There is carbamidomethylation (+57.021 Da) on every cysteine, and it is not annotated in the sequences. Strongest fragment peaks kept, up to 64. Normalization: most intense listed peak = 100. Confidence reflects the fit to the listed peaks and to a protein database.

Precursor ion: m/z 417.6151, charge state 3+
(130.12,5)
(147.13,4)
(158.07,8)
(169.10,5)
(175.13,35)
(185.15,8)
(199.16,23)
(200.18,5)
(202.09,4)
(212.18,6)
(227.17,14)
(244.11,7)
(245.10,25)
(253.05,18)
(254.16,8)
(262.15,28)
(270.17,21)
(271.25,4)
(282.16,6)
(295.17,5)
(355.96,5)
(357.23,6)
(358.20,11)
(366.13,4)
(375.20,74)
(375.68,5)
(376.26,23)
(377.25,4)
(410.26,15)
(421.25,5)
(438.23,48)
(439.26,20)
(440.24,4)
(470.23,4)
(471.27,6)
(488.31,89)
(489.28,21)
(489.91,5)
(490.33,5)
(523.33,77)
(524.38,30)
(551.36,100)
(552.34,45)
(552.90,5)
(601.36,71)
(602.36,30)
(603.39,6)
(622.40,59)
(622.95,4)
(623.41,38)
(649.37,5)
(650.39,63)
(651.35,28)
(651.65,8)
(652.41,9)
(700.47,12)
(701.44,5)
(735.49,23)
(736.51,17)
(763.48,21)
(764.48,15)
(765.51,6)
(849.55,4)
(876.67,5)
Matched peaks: 175.13 [y1 +R] | 262.15 [y2 +S] | 375.20 [y3 +I] | 488.31 [y4 +L] | 601.36 [y5 +L] | 700.47 [y6 +V] | 270.17 [b2 +IR] | 438.23 [b4 +PA] | 551.36 [b5 +I] | 650.39 [b6 +V] | 763.48 [b7 +L] | 876.67 [b8 +L] | 158.07 [y1-17] | 244.11 [y2-18] | 357.23 [y3-18] | 358.20 [y3-17] | 470.23 [y4-18] | 471.27 [y4-17] | 253.05 [b2-17] | 421.25 [b4-17] | 410.26 [a4] | 245.10 [y2-17 or y4(2+)] | 439.26 [b4 M+1] | 489.28 [y4 M+1] | 552.34 [b5 M+1] | 602.36 [y5 M+1] | 651.35 [b6 M+1] | 701.44 [y6 M+1]
Match: IRPAIVLLISR, probability 99%
PTMs: none
Formula: C58H107N17O13
Precursor mass error: +0.0 ppm
Cleavages seen: 8 of 10
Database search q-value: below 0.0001
Source protein: Trans-hexaprenyltranstransferase (Tery_0157, Q11A23)
Location: 48-58
Organism: Trichodesmium erythraeum
Precursor neutral mass: 1249.823 Da

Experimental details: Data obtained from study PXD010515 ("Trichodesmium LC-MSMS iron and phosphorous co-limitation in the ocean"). The sample comes from Trichodesmium erythraeum IMS101. Sample details: strain: IMS101. The protease used was trypsin. Recorded on Orbitrap Fusion. MS2 resolution: low (0.5 m/z tolerance).